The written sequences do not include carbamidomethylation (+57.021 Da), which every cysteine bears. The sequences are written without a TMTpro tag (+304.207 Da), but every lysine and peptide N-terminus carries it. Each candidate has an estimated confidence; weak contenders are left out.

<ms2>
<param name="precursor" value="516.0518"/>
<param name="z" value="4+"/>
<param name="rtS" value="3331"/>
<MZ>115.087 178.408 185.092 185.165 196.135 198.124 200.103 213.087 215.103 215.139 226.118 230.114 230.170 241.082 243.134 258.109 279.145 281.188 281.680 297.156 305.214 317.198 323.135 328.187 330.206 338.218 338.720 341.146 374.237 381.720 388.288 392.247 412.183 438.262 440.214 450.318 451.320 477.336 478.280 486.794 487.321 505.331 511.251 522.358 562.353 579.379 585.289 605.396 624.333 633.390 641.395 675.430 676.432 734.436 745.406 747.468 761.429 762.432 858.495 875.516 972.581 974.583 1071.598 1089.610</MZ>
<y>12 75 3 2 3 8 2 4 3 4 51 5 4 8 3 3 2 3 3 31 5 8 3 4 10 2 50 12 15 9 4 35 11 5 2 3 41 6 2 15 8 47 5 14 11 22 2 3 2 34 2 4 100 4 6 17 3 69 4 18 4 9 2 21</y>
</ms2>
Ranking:
* SLQELVDPQAPQK (prob. 0.99)
Mods: only the fixed ones
Elemental formula: C79[13C]14H155N19[15N]4O28
Precursor mass error: +0.9 ppm
Share of listed intensity explained: 80%
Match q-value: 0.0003
Organism: Homo sapiens
Neutral mass: 2060.178 Da
Stretches of unproven order: P8-Q9
Explained peaks: 451.32 is y(1); 579.38 is y(2); 676.43 is y(3); 338.72 is y(3)(2+); 747.47 is y(4); 374.24 is y(4)(2+); 972.58 is y(6); 486.79 is y(6)(2+); 392.25 is b(1); 505.33 is b(2); 633.39 is b(3); 762.43 is b(4); 875.52 is b(5); 974.58 is b(6); 1089.61 is b(7); 562.35 is y(2)-17; 281.68 is y(2)-17(2+); 330.21 is y(3)-17(2+); 478.28 is y(6)-17(2+); 487.32 is b(2)-18; 745.41 is b(4)-17; 858.50 is b(5)-17; 1071.60 is b(7)-18; 477.34 is a(2); 605.40 is a(3); 734.44 is a(4); 185.09 is int. DP-28; 198.12 is int. PQ-28; 200.10 is int. QA; 213.09 is int. DP; 215.10 is int. VD; 215.14 is int. EL-28; 226.12 is int. PQ; 230.11 is int. QE-28; 243.13 is int. EL; 258.11 is int. QE; 297.16 is int. PQA; 328.19 is int. LVD; 341.15 is int. DPQ; 412.18 is int. DPQA; 440.21 is int. VDPQ; 305.21 is cleaved tag

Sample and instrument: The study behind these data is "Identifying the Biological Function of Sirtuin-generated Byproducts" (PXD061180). Species: Homo sapiens. Conditions of this sample: strain: HCT116; material: cell lysate; extract: soluble fraction after 48-58 °C heat gradient; multiplexed treatments: water control, O-acetyl-ADP-ribose, ADP-ribose, nicotinamide, NAD, AMP (1 mM each). The sample was digested using trypsin. For these measurements the instrument was Orbitrap Fusion Lumos and fragmentation was done by HCD.